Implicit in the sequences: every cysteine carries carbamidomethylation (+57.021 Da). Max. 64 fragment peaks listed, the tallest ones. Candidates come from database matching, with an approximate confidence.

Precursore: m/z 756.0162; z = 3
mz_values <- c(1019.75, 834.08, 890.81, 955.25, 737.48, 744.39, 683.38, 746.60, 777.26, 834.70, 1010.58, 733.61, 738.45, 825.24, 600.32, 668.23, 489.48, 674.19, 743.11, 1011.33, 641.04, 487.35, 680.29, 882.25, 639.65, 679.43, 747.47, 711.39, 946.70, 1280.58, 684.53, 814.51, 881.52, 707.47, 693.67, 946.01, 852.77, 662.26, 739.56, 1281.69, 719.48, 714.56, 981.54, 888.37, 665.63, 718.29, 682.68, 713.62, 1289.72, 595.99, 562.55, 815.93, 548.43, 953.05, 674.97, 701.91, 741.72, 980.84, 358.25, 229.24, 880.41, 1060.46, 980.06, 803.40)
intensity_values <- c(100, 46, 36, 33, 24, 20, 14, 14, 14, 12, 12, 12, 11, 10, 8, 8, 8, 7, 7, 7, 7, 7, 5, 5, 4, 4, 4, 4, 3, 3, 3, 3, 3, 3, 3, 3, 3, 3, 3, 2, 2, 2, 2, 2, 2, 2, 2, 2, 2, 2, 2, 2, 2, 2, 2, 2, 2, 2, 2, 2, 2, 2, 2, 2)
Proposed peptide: DIEEINSTSSNVGKDDAENTK (0.99)
PTMs: none
Chemical formula: C90H148N26O42
Precursor error: +1.0 ppm
Intensity explained: 53%
Order taken from the database: D1-I2, T8-S9, S10-V12, G13-A17, E18-K21
Fragment annotation: 487.35 b4, 600.32 b5, 639.65 y12^2, 733.61 y14^2, 777.26 y15^2, 825.24 y16-18^2 or y16-17^2, 834.08 y16^2, 881.52 y17-18^2, 888.37 b17^2, 890.81 y17^2, 946.01 y18-18^2, 955.25 y18^2, 1019.75 y19^2, 1289.72 b12

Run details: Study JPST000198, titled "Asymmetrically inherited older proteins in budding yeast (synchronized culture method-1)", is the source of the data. Biological source: Saccharomyces cerevisiae. Conditions of this sample: material: mother cells; treatment: alpha-factor synchronization; time: one cell cycle after G1 release; fraction: fraction 1. Cleavage enzyme: trypsin. Analysis was carried out on LTQ Orbitrap. Expect fragment mass errors of up to 0.5 m/z.